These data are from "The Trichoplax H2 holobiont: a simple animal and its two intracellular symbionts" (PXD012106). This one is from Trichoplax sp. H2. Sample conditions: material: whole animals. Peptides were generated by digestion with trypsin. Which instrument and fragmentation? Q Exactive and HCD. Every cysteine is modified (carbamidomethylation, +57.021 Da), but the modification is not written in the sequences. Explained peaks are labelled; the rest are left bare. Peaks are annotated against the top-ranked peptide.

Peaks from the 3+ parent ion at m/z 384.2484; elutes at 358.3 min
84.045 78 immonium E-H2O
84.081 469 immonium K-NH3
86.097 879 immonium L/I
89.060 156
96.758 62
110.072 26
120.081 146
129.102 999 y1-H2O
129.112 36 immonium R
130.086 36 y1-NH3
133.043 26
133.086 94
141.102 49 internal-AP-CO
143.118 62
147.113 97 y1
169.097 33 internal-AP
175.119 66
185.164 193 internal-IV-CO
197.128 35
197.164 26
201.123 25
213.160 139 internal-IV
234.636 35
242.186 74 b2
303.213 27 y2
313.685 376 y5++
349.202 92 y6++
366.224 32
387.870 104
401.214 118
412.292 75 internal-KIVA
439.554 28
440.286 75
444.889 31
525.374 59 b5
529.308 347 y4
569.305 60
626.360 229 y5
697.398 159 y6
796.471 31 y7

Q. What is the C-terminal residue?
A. Lysine [K].

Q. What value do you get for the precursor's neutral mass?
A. A neutral mass of 1149.723 Da follows from (m/z − 1.00728) × 3.

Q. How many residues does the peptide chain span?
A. Length: 10 residues.

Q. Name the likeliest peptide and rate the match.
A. IKIVAPPERK - 0.99

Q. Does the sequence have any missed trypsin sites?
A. Number missed: 2, directly after K2 and R9.